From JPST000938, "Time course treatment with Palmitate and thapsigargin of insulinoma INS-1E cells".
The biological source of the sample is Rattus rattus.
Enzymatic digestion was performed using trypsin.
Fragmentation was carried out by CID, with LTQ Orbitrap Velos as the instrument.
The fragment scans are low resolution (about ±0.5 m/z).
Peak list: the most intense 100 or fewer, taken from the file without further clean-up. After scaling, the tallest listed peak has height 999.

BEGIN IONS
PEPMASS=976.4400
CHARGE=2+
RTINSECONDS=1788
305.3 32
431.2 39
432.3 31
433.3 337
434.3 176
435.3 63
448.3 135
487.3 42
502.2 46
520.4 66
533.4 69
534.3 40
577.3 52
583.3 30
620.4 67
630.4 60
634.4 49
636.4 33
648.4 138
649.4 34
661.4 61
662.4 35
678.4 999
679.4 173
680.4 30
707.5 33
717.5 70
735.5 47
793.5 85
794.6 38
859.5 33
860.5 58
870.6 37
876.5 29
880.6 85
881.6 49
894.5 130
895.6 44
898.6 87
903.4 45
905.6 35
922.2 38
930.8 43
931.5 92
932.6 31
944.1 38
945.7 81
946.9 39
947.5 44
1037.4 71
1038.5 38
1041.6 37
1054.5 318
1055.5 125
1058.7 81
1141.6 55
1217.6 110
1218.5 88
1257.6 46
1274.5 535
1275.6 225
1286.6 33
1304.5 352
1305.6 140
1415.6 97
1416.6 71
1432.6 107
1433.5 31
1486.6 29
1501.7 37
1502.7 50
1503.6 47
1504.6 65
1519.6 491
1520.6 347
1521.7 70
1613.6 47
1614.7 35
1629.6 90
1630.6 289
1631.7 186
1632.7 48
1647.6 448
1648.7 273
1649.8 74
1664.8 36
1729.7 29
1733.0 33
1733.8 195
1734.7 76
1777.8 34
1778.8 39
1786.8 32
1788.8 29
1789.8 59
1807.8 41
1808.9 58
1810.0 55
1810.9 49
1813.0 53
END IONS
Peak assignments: 431.2 y3-NH3+; 433.3 b1+; 448.3 y3+; 520.4 b2+; 577.3 y4+; 620.4 a3+; 630.4 b3-H2O+; 648.4 b3+; 649.4 b3+ 13C; 661.4 y5-NH3+; 662.4 y5-NH3+ 13C; 678.4 y5+; 679.4 y5+ 13C; 717.5 b4-H2O+; 735.5 b4+; 793.5 y6+; 794.6 y6+ 13C; 880.6 b5-H2O+; 881.6 b5-H2O+ 13C; 894.5 y7+; 895.6 y7+ 13C; 898.6 b5+; 1037.4 y8-NH3+; 1038.5 y8-NH3+ 13C; 1054.5 y8+; 1055.5 y8+ 13C; 1058.7 b6+; 1141.6 b7-H2O+; 1217.6 y9+; 1218.5 y9+ 13C; 1257.6 b8-NH3+; 1274.5 b8+; 1275.6 b8+ 13C; 1286.6 y10-H2O+; 1304.5 y10+; 1305.6 y10+ 13C; 1415.6 y11-NH3+; 1416.6 y11-NH3+ 13C; 1432.6 y11+; 1433.5 y11+ 13C; 1486.6 b10-H2O+; 1501.7 y12-H2O+; 1502.7 y12-NH3+; 1503.6 y12-NH3+ 13C; 1504.6 b10+; 1519.6 y12+; 1520.6 y12+ 13C; 1647.6 b11-NH3+; 1648.7 b11-NH3+ 13C; 1664.8 b11+; 1777.8 b12+; 1778.8 b12+ 13C
Match: [iTRAQ8plex]-QSQSYC[Carbamidomethyl]TDTEC[Carbamidomethyl]LR (99%)
Formula: C71[13C]7H126N23[15N]O30S2
Error: -3.3 ppm
Share of listed intensity explained: 71%
Cleavages seen: 12 of 12
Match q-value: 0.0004
Measured neutral mass: 1950.865 Da
Order not shown by the fragments: none